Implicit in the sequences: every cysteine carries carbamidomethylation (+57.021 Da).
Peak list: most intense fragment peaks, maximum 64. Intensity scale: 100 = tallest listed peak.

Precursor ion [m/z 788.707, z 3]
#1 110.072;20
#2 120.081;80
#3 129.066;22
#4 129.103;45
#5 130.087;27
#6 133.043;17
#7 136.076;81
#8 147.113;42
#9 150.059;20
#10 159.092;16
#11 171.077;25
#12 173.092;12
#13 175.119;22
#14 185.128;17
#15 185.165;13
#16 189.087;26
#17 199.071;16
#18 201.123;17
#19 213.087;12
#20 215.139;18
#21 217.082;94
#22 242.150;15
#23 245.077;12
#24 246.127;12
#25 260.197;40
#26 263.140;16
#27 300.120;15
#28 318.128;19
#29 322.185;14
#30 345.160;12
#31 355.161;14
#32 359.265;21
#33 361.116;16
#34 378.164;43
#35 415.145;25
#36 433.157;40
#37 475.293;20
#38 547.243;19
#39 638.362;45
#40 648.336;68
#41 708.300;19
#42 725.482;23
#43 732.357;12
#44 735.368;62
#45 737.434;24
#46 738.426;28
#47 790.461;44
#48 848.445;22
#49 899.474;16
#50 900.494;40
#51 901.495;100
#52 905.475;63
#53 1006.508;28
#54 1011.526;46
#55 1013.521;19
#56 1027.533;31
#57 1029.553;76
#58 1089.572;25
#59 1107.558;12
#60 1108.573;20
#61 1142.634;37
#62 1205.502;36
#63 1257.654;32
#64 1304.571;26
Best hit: AECLAYFSVSETTGLSPEQFK
Match confidence: 0.90
Alternatives: n/a
PTMs: only the fixed ones
Theoretical neutral mass: 2363.0991 Da
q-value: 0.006
Protein match: Calcium-transporting ATPase (atp2a1l, A0A2R8RK22)
Protein positions: 10-30
Species: Danio rerio
Neutral mass: 2363.099 Da
Peptide ends: one end was not made by the enzyme
What each peak is: 120.08 (immonium F), 129.10 (y(1)-H2O), 130.09 (y(1)-NH3), 133.04 (immonium C(cam)), 136.08 (immonium Y), 147.11 (y(1)), 173.09 (a(2)), 300.12 (internal SET-H2O), 318.13 (internal SET), 345.16 (internal CLA), 355.16 (internal PEQ), 361.12 (b(3)), 648.34 (y(5)), 708.30 (b(6)), 735.37 (y(6)), 848.45 (y(7)), 905.48 (y(8)), 1006.51 (y(9)), 1089.57 (y(10)-H2O), 1107.56 (y(10))

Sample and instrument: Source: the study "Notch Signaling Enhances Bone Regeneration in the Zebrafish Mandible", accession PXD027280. The sample analysed here came from Danio rerio. Sample details: material: regenerating mandible tissue. The enzyme used for digestion was trypsin. Instrument: Q Exactive HF. The software merged each recognised isotope cluster into one peak at charge 1.